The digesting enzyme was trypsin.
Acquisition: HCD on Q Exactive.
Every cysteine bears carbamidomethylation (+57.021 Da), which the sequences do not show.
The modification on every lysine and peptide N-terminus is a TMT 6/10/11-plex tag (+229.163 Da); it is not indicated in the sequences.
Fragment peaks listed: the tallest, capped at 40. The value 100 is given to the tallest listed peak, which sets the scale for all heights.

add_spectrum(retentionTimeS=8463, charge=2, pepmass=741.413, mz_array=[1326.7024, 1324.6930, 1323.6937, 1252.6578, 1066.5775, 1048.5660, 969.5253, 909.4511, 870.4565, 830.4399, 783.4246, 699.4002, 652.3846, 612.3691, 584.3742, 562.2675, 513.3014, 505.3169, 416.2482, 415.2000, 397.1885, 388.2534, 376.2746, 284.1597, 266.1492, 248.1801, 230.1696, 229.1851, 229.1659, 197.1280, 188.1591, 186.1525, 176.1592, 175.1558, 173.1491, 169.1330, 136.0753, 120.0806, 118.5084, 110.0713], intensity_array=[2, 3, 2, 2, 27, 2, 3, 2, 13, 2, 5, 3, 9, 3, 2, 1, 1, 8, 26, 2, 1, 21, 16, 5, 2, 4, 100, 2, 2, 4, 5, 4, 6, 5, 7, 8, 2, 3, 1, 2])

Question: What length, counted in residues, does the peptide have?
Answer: Residues: 8.

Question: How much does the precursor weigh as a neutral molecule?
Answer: Evaluating 2 × (m/z − 1.00728) gives 1480.811 Da.

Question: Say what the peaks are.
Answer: 376.2746 (y1 +K); 505.3169 (y2 +E); 652.3846 (y3 +F); 783.4246 (y4 +M); 870.4565 (y5 +S); 969.5253 (y6 +V); 1066.5775 (y7 +P); 416.2482 (b1 +W); 513.3014 (b2 +P); 612.3691 (b3 +V); 699.4002 (b4 +S); 830.4399 (b5 +M); 1048.5660 (y7-H2O); 388.2534 (a1); 584.3742 (a3); 169.1330 (int PV-CO); 197.1280 (int PV); 266.1492 (int PVS-H2O); 284.1597 (int PVS); 415.2000 (int PVSM); 562.2675 (int PVSMF); 120.0806 (immonium F); 230.1696 (whole tag)

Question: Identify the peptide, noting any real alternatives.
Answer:
1. WPVSMFEK (99%)

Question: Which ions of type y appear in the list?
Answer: y1, y2, y3, y4, y5, y6 and y7.

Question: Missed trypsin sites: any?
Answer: None.